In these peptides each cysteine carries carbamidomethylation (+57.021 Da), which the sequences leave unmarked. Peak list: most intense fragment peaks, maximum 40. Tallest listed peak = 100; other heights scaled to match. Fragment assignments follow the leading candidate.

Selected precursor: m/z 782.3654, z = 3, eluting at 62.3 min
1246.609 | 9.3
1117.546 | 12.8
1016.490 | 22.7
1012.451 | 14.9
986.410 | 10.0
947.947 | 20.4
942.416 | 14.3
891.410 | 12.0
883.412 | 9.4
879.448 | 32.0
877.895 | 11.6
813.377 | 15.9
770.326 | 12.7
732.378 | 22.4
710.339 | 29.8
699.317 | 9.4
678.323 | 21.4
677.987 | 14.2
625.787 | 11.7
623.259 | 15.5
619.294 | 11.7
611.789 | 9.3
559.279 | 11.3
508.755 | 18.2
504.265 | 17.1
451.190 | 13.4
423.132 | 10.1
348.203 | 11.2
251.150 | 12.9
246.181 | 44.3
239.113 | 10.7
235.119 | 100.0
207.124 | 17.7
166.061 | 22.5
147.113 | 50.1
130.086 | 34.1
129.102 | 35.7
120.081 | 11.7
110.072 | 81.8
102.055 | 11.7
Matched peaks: y1 = 147.113; y2 = 246.181; y4 = 504.265; y5 = 619.294; y6 = 732.378; y7 = 879.448; y8 = 1016.490; y8²⁺ = 508.755; y9 = 1117.546; y9²⁺ = 559.279; y10 = 1246.609; y14²⁺ = 891.410; y15²⁺ = 947.947; y16³⁺ = 677.987; y17³⁺ = 710.339; b4 = 451.190; b8 = 986.410; y1-H2O = 129.102; y1-NH3 = 130.086; int(PH-CO) = 207.124; int(PH) = 235.119; int(TH) = 239.113; int(HL) = 251.150; int(PHL) = 348.203; int(CDF) = 423.132; int(PHLCD) = 623.259; int(PHLCDF) = 770.326; imm E = 102.055; imm H = 110.072; imm F = 120.081; y16³⁺ isotope = 678.323
Candidate: TDPHLCDFLETHFLDEEVK
P(correct): 99%
PTMs: only the fixed ones | Calculated mass: 2344.0682 Da | Precursor mass error: +2.6 ppm | Explained intensity: 86% | Source protein: Ferritin light chain (FTL, P02792) | Species: Homo sapiens | Observed mass: 2344.074 Da

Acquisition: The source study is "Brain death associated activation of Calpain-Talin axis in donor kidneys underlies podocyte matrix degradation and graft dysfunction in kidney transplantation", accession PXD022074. The sample material stems from Homo sapiens. Conditions of this sample: run type: fraction series; material: kidney cortex biopsy, pooled; fraction: gel slice 04. The digest was prepared with trypsin. Note that the instrument was Q Exactive HF.